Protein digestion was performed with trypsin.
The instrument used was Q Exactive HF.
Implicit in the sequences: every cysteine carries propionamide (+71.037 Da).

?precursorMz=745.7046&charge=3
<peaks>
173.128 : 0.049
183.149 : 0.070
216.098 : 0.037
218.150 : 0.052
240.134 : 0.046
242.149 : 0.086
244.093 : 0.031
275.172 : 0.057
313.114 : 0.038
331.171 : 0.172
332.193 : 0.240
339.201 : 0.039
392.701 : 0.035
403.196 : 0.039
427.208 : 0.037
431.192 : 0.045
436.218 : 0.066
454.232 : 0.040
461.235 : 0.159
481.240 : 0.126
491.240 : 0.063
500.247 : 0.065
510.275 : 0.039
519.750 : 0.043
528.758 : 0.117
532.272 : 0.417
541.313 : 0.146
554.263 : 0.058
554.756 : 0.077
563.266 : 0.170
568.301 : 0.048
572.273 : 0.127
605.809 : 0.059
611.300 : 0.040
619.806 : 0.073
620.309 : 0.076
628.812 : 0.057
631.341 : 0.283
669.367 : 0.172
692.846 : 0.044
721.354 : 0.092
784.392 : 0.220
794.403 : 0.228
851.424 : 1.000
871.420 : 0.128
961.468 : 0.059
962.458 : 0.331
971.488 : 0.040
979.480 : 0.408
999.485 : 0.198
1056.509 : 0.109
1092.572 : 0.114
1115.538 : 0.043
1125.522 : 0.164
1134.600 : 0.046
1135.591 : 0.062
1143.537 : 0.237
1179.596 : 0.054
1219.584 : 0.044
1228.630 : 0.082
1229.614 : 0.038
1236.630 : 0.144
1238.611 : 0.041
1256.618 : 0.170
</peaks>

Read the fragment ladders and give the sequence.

Precursor m/z 745.7046 at 3+ works out to 2234.092 Da neutral mass.

y series, C-terminal end first, starting from the mass of water plus a proton (19.018):
y2 218.150: +199.132 = perhaps A + K (order unknown)
y3 275.172: +57.022 = G
y4 332.193: +57.021 = G
y5 461.235: +129.042 = E
y6 532.272: +71.037 = A
y7 631.341: +99.069 = V
y8 794.403: +163.062 = Y
y9 851.424: +57.021 = G
y10 979.480: +128.056 = Q
y11 1092.572: +113.092 = L/I
y12 1179.596: +87.024 = S
y13 1236.630: +57.034 = G
Difference between MH+ and the last y ion: 998.47 = an open gap

Start at 1.007 (a proton) and follow the b series from the N-terminus:
b? 331.171: +330.164 = perhaps C(+71.04) + R (order unknown)
b? 541.313: +210.142 = perhaps L/I + P (order unknown)
b? 669.367: +128.054 = Q
b? 784.392: +115.025 = D
b? 871.420: +87.028 = S
b? 999.485: +128.065 = Q
b? 1056.509: +57.024 = G
b? 1143.537: +87.028 = S
b? 1256.618: +113.081 = L/I

Combined: [gap 330.164][gap 210.142]QDSQGSLQGYVAEGG[gap 199.132]. These steps give only the mass of each gap. L stands for leucine or isoleucine, which have the same mass.

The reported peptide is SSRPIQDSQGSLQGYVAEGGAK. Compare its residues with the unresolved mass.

SSR weighs 330.165, for the gap of 330.164.
PI weighs 210.137, for the gap of 210.142.
AK weighs 199.132, for the gap of 199.132.
Total: 2234.093 Da calculated, 2234.092 Da from the precursor.

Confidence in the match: 0.99
Interpreted peaks: 216.098: int(SQ), 218.150: y2, 242.149: int(IQ), 244.093: int(QD), 275.172: y3, 331.171: b3, 332.193: y4, 339.201: int(PIQ), 392.701: b7^2+, 427.208: b8-H2O^2+, 436.218: b8^2+, 454.232: int(PIQD), 461.235: y5, 481.240: y10-H2O^2+, 491.240: b9-H2O^2+, 500.247: b9^2+, 519.750: b10-H2O^2+, 528.758: b10^2+, 532.272: y6, 541.313: b5, 563.266: b11-H2O^2+, 572.273: b11^2+, 619.806: b12-H2O^2+, 620.309: b12-NH3^2+, 628.812: b12^2+, 631.341: y7, 669.367: b6, 692.846: b13^2+, 721.354: b14^2+, 784.392: b7, 794.403: y8, 851.424: y9, 871.420: b8, 961.468: y10-H2O, 962.458: y10-NH3, 971.488: a9, 979.480: y10, 999.485: b9, 1056.509: b10, 1092.572: y11, 1115.538: a11, 1125.522: b11-H2O, 1143.537: b11, 1179.596: y12, 1219.584: y13-NH3, 1228.630: a12, 1236.630: y13, 1238.611: b12-H2O, 1256.618: b12